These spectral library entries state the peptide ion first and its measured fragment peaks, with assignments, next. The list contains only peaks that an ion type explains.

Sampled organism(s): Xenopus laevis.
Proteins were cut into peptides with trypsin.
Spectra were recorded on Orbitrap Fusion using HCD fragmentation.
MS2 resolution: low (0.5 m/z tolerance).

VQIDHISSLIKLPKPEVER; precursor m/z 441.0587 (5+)
175.03:19 y1
211.07:11 b2-NH3
304.16:6 y2
315.23:36 y5++
365.93:15 y9+++
379.29:7 y6++
403.21:17 y3
427.60:15 y7++
484.18:17 y8++
532.27:16 y4
629.19:100 y5
630.24:31 y5 13C
748.34:10 y13++
854.40:63 y7
855.32:18 y7 13C
880.33:5 b8
967.41:6 y8
1095.59:4 y9
ID confidence: 0.99

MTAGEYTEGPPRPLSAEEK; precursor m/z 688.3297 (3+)
129.05:23 y1-H2O
147.11:15 y1
205.13:40 a2
215.09:40 b2-H2O
233.05:19 b2
258.09:29 y2-H2O
276.16:19 y2
510.17:40 b10-H2O++
519.46:10 b10++
562.45:21 y10++
590.97:44 y11++
655.57:22 y12++
705.95:36 y13++
754.31:11 b7
787.56:76 y14++
852.32:38 y15++
880.61:70 y16++
916.07:100 y17++
966.45:81 y18++
1037.31:56 b10
1038.36:17 b10 13C
1123.54:12 y10
1180.48:18 y11
ID confidence: 0.99

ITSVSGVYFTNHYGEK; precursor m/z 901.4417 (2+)
129.16:20 y1-H2O
187.03:69 a2
197.08:35 b2-H2O
215.11:39 b2
284.07:100 b3-H2O
383.16:25 b4-H2O
496.11:31 y4
498.32:12 y8++
579.76:15 y9++
633.26:31 y5
701.57:34 y12++
747.36:48 y6
748.29:25 y6 13C
848.28:34 y7
978.36:13 y8-NH3
995.45:65 y8
996.39:33 y8 13C
1158.48:96 y9
1257.49:13 y10
1314.53:47 y11
1401.52:77 y12
1500.82:15 y13
1587.83:12 y14
ID confidence: 0.99

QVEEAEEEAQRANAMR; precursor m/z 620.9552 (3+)
175.07:13 y1
200.14:18 a2
211.03:8 b2-NH3
340.08:9 b3-NH3
357.09:6 b3
459.30:14 y8++ or y12+++
469.18:4 b4-NH3
514.85:5 y9-H2O++
523.95:18 y9++
562.10:4 y5
588.43:26 y10++
615.19:74 prec-H2O+++
652.92:31 y11++
688.41:47 y12++
744.10:14 y13-H2O++
752.99:44 y13++
808.48:16 y14-H2O++
817.52:100 y14++
867.40:9 y15++
1046.41:4 y9
1158.45:2 y10-NH3
ID confidence: 0.99